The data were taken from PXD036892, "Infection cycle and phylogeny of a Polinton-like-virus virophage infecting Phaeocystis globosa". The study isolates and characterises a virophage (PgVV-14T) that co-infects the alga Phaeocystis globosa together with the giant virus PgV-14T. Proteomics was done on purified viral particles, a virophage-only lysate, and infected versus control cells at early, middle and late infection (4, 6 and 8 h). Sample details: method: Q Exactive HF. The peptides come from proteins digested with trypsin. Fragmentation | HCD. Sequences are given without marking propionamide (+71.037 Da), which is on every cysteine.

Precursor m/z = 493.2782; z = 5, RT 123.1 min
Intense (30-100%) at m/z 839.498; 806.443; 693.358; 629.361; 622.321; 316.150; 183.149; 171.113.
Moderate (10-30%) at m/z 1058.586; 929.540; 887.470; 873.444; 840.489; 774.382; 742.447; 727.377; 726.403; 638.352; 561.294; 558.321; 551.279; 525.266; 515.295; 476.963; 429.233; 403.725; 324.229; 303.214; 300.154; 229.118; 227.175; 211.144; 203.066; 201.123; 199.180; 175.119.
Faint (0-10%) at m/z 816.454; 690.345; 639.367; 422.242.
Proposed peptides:
* GIEFKDSKPILISDLLAAEM[Oxidation]KK (confidence 90%)
PTMs: oxidation on M20
Chemical formula: C111H188N26O34S
Theoretical neutral mass: 2461.3502 Da
Bonds covered: 9 of 21
Annotation: 171.113 b2, 300.154 b3, 316.150 internal-ISD, 324.229 internal-PIL, 403.725 y7++, 422.242 y3, 429.233 internal-LISD, 551.279 y4, 558.321 y5-CH4SO, 561.294 y10++, 622.321 y5, 629.361 y6-CH4SO, 639.367 internal-PILISD, 690.345 b6, 693.358 y6, 742.447 y7-CH4SO, 806.443 y7